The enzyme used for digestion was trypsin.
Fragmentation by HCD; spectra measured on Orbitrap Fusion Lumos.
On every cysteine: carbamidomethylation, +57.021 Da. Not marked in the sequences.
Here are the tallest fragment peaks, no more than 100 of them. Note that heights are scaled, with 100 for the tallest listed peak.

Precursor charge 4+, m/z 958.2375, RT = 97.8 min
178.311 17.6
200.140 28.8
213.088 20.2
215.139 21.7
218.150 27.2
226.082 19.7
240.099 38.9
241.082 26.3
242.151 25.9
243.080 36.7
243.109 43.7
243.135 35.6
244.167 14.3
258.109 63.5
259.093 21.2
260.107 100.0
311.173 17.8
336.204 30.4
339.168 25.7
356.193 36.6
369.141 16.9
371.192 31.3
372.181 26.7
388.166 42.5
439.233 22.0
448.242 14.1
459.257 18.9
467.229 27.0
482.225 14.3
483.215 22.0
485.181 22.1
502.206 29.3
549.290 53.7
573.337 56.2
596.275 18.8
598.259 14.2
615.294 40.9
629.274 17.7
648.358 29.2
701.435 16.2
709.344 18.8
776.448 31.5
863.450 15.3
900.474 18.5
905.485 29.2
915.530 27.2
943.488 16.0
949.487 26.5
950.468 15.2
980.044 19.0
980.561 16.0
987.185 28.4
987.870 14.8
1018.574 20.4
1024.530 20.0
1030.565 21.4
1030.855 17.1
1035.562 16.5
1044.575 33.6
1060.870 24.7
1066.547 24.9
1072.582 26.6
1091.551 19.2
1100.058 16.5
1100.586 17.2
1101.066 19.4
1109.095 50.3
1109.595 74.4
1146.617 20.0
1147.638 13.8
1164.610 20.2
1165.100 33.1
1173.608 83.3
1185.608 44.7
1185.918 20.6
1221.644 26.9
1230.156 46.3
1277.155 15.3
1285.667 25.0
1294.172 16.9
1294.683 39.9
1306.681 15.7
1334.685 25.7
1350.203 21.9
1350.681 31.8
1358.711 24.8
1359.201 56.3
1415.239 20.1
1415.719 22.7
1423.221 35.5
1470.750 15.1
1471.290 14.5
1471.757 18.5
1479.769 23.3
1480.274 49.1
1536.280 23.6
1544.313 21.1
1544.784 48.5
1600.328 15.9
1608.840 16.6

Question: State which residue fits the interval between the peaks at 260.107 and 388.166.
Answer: The distance between the peaks is 128.059, which fits the residue mass of glutamine (Q), 128.059.

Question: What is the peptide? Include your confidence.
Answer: MQQNIQELEEQLEEEESARQKLQLEKVTTEAK (high, 99%)

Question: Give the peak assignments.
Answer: 260.11 b2, 1173.61 y20^2+, 1109.60 y19^2+ isotope, 549.29 y5, 1109.10 y19^2+, 1480.27 y25^2+ isotope, 1230.16 y21^2+, 388.17 b3, 615.29 b5, 1294.68 y22^2+ isotope, 243.08 b2-NH3, 356.19 QNI internal, 1423.22 y24^2+, 1044.58 y18^2+, 1165.10 y20-NH3^2+, 776.45 y7, 371.19 IQE internal, 502.21 b4, 648.36 y6, 905.49 y8, 200.14 y2-H2O, 915.53 y16^2+, 218.15 y2, 1221.64 y21-NH3^2+, 1285.67 y22-NH3^2+, 1358.71 y23^2+, 1479.77 y25^2+, 485.18 b4-NH3, 1350.20 y23-NH3^2+, 1544.31 y26^2+, 1018.57 y9, 1164.61 y20-H2O^2+, 1146.62 y10, 980.04 y17^2+, 1100.59 y19-NH3^2+, 1294.17 y22^2+, 1035.56 y18-H2O^2+, 1470.75 y25-H2O^2+, 598.26 b5-NH3, 448.24 y4